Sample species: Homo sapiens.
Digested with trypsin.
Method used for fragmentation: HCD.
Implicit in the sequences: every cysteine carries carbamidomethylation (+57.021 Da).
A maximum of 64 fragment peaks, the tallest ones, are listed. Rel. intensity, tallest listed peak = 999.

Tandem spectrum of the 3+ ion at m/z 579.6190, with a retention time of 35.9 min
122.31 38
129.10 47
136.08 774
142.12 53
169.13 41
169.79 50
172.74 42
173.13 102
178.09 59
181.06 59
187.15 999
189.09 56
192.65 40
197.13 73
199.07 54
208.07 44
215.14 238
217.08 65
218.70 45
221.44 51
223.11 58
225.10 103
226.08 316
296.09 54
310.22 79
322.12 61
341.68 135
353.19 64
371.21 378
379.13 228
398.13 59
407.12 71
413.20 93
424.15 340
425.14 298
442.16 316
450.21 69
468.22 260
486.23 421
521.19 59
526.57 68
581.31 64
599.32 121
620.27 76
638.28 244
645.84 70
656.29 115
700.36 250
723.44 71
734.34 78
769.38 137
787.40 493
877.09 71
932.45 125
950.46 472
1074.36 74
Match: ENDTITIYSTIN[+0.9840]HSK, probability 0.90
Calculated monoisotopic mass: 1735.8265 Da | Matched intensity: 68% | From protein: SLAM family member 6 (SLAMF6, Q96DU3) | Taxon: Homo sapiens | Measured neutral mass: 1735.835 Da | Order not shown by the fragments: E1-Y8, H13-K15
Peaks accounted for:
internal-TI-CO	187.15
imm Y	136.08
y_7+	787.40
b_8+	950.46
y_4+	486.23
y_3+	371.21
b_2-H2O+	226.08
b_4-H2O+	442.16
y_4-H2O+	468.22
y_6+	700.36
internal-TI	215.14
b_7-H2O+	769.38
y_6-H2O++	341.68
b_8-H2O+	932.45
y_5+	599.32
b_6-H2O+	656.29
internal-HS	225.10
internal-TI-H2O	197.13
internal-DT	217.08
y_5-H2O+	581.31
y_3-H2O+	353.19
internal-ST	189.09
internal-DT-H2O	199.07
y_1-H2O+	129.10